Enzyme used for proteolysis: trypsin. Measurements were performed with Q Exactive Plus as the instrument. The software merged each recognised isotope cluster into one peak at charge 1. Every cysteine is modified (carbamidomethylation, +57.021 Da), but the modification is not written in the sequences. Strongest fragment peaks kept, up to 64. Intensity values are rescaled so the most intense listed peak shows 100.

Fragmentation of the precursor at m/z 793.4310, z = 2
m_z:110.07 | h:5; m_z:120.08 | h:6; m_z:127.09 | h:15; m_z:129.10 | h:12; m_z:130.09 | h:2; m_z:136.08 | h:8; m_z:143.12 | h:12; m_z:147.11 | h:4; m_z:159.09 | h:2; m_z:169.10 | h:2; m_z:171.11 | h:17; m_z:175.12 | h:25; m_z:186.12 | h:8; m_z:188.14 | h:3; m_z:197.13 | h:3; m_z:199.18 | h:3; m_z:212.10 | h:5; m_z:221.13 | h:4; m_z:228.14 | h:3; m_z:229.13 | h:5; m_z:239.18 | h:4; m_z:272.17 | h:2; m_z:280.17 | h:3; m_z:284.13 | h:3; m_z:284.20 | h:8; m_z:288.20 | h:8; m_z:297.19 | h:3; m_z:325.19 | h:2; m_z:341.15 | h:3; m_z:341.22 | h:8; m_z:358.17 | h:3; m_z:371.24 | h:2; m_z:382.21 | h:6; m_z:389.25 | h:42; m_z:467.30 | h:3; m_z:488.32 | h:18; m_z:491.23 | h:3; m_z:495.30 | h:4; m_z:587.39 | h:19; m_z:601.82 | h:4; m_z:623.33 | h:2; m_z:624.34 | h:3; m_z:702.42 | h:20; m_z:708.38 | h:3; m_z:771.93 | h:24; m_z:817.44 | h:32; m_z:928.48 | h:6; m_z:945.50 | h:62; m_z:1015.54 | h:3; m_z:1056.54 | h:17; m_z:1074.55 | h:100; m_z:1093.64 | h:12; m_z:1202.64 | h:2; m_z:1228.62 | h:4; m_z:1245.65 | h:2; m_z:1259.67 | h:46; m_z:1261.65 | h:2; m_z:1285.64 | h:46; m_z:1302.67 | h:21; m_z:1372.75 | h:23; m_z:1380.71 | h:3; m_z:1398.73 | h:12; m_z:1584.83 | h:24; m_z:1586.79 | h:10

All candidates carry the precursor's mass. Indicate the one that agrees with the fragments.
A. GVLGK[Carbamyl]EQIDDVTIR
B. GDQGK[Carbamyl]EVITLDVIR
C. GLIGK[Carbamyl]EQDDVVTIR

It is C, GLIGK[Carbamyl]EQDDVVTIR. Series b and y, matched ions: 5 for A, 2 for B and 16 for C.

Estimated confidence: fairly confident, 90%
Fragment annotation:
143.12 a2+
171.11 b2+
175.12 y1+
229.13 int GK[Carbamyl]
284.20 b3+
288.20 y2+
341.22 b4+
358.17 int GK[Carbamyl]E
371.24 y3-H2O+
389.25 y3+
488.32 y4+
491.23 b9-H2O++
495.30 b5-NH3+
587.39 y5+
623.33 y10++
624.34 b6-NH3+
702.42 y6+
708.38 y12++
817.44 y7+
928.48 y8-NH3+
945.50 y8+
1056.54 y9-H2O+
1074.55 y9+
1228.62 y10-NH3+
1245.65 y10+
1285.64 y11-NH3+
1302.67 y11+
1398.73 y12-NH3+